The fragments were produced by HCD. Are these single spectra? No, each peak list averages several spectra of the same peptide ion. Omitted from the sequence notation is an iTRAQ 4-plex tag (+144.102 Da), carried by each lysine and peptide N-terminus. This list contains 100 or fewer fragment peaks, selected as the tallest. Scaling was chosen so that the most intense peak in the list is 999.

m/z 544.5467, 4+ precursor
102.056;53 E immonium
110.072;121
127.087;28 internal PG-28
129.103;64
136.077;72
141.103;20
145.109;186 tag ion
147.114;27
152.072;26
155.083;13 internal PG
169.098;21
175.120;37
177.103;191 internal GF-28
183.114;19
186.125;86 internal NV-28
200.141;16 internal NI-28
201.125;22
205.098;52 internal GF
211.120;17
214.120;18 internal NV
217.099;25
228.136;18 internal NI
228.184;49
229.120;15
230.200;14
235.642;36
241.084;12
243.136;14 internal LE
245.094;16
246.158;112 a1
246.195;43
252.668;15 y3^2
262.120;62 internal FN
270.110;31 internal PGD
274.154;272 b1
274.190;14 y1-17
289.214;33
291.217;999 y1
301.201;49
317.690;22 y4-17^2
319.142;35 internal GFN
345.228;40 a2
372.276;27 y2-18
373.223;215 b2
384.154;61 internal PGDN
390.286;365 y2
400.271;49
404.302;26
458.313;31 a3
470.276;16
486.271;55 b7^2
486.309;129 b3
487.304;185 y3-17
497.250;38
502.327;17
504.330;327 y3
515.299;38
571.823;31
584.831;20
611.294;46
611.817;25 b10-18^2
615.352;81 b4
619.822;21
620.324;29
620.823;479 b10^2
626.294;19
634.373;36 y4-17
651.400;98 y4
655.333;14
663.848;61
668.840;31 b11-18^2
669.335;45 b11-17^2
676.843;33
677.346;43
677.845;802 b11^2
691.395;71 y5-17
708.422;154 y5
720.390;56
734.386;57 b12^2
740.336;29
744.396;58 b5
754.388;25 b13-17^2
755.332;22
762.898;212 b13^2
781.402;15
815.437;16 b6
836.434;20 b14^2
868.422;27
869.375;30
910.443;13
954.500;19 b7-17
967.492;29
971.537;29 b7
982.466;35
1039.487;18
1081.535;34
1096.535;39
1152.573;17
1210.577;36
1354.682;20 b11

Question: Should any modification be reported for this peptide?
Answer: No modifications to list.

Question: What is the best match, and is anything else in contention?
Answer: EVLEEARPGDNIGFNVK
Conf.: confident

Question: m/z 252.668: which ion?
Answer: That peak, m/z 252.668, is y3^2: the last 3 residues (NVK), charge 2+.

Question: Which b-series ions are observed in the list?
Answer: b1, b2, b3, b4, b5, b6, b7, b10, b11, b12, b13 and b14.

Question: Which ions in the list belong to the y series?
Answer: y1, y2, y3, y4 and y5.